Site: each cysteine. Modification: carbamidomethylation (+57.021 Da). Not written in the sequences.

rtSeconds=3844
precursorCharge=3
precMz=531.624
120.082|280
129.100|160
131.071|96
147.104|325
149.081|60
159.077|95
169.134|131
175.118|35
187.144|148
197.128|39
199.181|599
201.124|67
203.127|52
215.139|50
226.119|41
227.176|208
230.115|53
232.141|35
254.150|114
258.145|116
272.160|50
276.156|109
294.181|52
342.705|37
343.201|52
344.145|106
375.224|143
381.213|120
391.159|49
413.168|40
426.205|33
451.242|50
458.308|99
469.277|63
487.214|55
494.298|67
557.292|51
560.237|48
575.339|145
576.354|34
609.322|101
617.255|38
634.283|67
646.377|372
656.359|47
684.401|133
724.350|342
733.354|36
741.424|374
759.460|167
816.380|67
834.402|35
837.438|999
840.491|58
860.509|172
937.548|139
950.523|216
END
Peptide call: DKNEFVTLASIVEK [99%]
PTMs: none; Theoretical neutral mass: 1591.8457 Da; Cleavages seen: 8 of 13; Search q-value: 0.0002; Species: Brucella abortus; Stretches of unproven order: D1-E4, S10-I11, E13-K14
Assigned peaks: F immonium = 120.082 | b2-H2O = 226.119 | int(LAS-H2O) = 254.150 | y2-H2O = 258.145 | int(LAS) = 272.160 | y2 = 276.156 | y3 = 375.224 | int(NEF) = 391.159 | b4 = 487.214 | y5 = 575.339 | b5-NH3 = 617.255 | b5 = 634.283 | y6 = 646.377 | b6 = 733.354 | y7 = 759.460 | b7 = 834.402 | y8 = 860.509
Further peaks fit a co-eluting peptide: TGAIVDVPVGPELLGR [z=3] - b2 = 159.077 | y1 = 175.118 | b3 = 230.115 | y2 = 232.141 | b4 = 343.201 | y4 = 458.308 | b6 = 557.292 | b7 = 656.359 | y6 = 684.401 | y7 = 741.424 | y8 = 840.491 | y9 = 937.548

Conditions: The biological material was derived from Brucella abortus. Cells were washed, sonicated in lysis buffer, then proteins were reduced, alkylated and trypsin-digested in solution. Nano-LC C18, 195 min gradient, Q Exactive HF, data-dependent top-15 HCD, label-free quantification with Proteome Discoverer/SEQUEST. Sample conditions: strain: 104-M; material: cells. The digest was prepared with trypsin.